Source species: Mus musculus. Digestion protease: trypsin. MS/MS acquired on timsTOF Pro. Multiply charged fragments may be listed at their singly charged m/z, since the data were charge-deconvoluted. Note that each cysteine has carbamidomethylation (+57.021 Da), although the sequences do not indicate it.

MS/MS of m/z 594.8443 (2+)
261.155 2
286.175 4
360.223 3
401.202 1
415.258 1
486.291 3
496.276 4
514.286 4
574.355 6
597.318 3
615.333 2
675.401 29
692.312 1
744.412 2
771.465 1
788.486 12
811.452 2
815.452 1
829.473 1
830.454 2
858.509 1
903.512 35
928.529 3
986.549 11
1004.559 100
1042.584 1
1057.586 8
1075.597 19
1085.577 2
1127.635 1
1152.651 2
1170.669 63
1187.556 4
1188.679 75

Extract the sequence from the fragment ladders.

In neutral form, the 2+ precursor at m/z 594.8443 has a mass of 1187.674 Da.

y ions read from the C-terminal end; the starting point is water plus a proton (19.018):
y2 261.155: +242.137 = a gap that fits E + L/I, or K + N (order open)
y3 360.223: +99.068 = V
y 574.355: +214.132 = a gap that fits L/I + T (order open)
y 675.401: +101.046 = T
y 788.486: +113.085 = L/I
y 903.512: +115.026 = D
y 1004.559: +101.047 = T
y 1075.597: +71.038 = A
Step from the final y ion to the whole peptide (MH+): 113.08 = L/I

b series read N-terminus first; origin at a proton (1.007):
b 286.175: +285.168 = a gap that fits V + W (order open)
b 401.202: +115.027 = D
b 514.286: +113.084 = L/I
b 615.333: +101.047 = T
b 928.529: +313.196 = a gap, not read here
b 1042.584: +114.055 = N
Mass difference, last b ion to MH+ minus H2O: 128.09 = K

Together the steps give LATDLT[gap 214.132]VNK, with each open stretch written as its mass. I and L are not distinguished.

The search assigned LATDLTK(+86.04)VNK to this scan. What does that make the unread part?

K(+86.04) accounts for the 214.132 gap (calc. 214.132).
The whole peptide comes to 1187.676 Da, against 1187.674 measured.

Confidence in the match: 0.90
Ions assigned: 261.155 y2 | 360.223 y3 | 574.355 y4 | 675.401 y5 | 788.486 y6 | 903.512 y7 | 1004.559 y8 | 1075.597 y9 | 286.175 b3 | 401.202 b4 | 514.286 b5 | 615.333 b6 | 928.529 b8 | 1042.584 b9 | 771.465 y6-NH3 | 986.549 y8-H2O | 1057.586 y9-H2O | 496.276 b5-H2O | 597.318 b6-H2O | 811.452 b7-H2O | 486.291 a5 | 1188.679 precursor